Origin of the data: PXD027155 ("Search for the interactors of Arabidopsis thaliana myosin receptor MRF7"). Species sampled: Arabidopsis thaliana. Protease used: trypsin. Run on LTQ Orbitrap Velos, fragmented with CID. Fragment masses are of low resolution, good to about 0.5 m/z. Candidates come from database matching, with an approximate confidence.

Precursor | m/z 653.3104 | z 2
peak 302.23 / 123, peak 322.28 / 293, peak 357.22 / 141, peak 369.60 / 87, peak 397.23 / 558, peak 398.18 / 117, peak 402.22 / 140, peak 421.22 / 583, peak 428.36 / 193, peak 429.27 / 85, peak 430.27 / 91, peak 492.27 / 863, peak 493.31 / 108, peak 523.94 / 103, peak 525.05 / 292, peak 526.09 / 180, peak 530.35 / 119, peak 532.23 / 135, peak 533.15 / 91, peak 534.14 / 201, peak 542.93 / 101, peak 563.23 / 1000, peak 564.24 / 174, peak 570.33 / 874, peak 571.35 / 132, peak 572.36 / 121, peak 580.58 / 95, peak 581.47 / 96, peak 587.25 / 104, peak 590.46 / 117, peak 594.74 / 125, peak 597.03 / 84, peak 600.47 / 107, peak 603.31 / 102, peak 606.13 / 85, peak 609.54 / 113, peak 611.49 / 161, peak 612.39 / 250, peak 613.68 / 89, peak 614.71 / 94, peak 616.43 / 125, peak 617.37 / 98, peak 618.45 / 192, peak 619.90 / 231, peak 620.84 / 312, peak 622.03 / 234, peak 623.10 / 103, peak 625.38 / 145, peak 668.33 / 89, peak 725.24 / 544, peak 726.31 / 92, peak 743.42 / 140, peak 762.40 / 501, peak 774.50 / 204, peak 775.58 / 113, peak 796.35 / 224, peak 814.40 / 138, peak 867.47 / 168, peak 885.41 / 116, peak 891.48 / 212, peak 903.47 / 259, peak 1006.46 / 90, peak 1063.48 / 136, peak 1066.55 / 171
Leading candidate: ELD(+57.02)EQAAAVM(+15.99)R
Match confidence: 65%
Other candidates: E(+57.02)LDEQAAAVM(+15.99)R 5%
Matched peaks, assuming the first:
peak 302.23 / 123 [?], peak 322.28 / 293 [y2], peak 357.22 / 141 [?], peak 369.60 / 87 [?], peak 397.23 / 558 [b3-H2O], peak 398.18 / 117 [b3-H2O M+1], peak 402.22 / 140 [?], peak 421.22 / 583 [y3], peak 428.36 / 193 [?], peak 429.27 / 85 [?], peak 430.27 / 91 [?], peak 492.27 / 863 [y4], peak 493.31 / 108 [y4 M+1], peak 523.94 / 103 [?], peak 525.05 / 292 [?], peak 526.09 / 180 [?], peak 530.35 / 119 [?], peak 532.23 / 135 [y9²⁺], peak 533.15 / 91 [?], peak 534.14 / 201 [?], peak 542.93 / 101 [?], peak 563.23 / 1000 [y5], peak 564.24 / 174 [y5 M+1], peak 570.33 / 874 [?], peak 571.35 / 132 [?], peak 572.36 / 121 [?], peak 580.58 / 95 [?], peak 581.47 / 96 [?], peak 587.25 / 104 [?], peak 590.46 / 117 [?], peak 594.74 / 125 [?], peak 597.03 / 84 [?], peak 600.47 / 107 [?], peak 603.31 / 102 [?], peak 606.13 / 85 [?], peak 609.54 / 113 [?], peak 611.49 / 161 [?], peak 612.39 / 250 [?], peak 613.68 / 89 [?], peak 614.71 / 94 [?], peak 616.43 / 125 [?], peak 617.37 / 98 [?], peak 618.45 / 192 [?], peak 619.90 / 231 [?], peak 620.84 / 312 [?], peak 622.03 / 234 [?], peak 623.10 / 103 [?], peak 625.38 / 145 [?], peak 668.33 / 89 [?], peak 725.24 / 544 [b6-H2O], peak 726.31 / 92 [?], peak 743.42 / 140 [b6], peak 762.40 / 501 [y7], peak 774.50 / 204 [?], peak 775.58 / 113 [?], peak 796.35 / 224 [b7-H2O], peak 814.40 / 138 [b7], peak 867.47 / 168 [b8-H2O], peak 885.41 / 116 [b8], peak 891.48 / 212 [y8], peak 903.47 / 259 [?], peak 1006.46 / 90 [?], peak 1063.48 / 136 [y9], peak 1066.55 / 171 [?]